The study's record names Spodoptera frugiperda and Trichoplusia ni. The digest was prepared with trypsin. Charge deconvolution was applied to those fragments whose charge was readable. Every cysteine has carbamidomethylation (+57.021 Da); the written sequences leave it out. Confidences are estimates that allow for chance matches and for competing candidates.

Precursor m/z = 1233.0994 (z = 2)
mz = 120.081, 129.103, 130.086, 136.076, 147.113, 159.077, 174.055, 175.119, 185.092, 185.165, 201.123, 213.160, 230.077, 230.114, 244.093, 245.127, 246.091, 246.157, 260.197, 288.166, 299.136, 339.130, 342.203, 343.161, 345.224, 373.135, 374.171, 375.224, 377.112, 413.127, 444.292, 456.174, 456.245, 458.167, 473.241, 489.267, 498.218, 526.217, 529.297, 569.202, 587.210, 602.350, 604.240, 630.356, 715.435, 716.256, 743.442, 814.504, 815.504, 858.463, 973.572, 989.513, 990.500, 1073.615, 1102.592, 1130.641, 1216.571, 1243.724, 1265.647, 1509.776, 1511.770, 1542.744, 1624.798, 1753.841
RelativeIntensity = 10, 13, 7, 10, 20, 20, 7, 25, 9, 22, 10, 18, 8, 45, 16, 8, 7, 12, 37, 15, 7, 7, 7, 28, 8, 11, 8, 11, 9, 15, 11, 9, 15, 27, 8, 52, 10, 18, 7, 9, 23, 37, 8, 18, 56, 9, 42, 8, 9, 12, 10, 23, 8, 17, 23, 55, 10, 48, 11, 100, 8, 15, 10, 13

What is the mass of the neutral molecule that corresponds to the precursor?
M = (m/z − 1.00728) × 2 = 2464.184 Da.

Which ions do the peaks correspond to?
y6 at 715.435 | y11 at 1130.641 | y4 at 489.267 | y12 at 1243.724 | b3 at 230.114 | y2 at 260.197 | y5 at 602.350 | int. IND at 343.161 | b5-17 at 458.167 | b6-17 at 587.210 | int. VL-28 at 185.165 | b2 at 159.077 | y1 at 147.113 | int. VL at 213.160 | y10 at 1073.615 | int. NE at 244.093 | int. LIND at 456.245 | y1-18 at 129.103 | y3 at 375.224 | int. NEE at 373.135 | b7-17 at 716.256 | y7 isotope at 815.504 | int. TCD at 377.112 | int. ND at 230.077 | y7 at 814.504 | b6 at 604.240 | y1-17 at 130.086 | int. MN at 246.091 | int. DIL at 342.203

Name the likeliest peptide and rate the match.
1. TGAMNEETCDILGTSAVLINDLK - firm, 99%

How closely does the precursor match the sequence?
m/z (calc) = 1233.0985; error = +0.7 ppm.

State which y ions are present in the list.
y1, y2, y3, y4, y5, y6, y7, y10, y11 and y12.

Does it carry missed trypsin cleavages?
It has none.

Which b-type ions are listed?
b2, b3 and b6.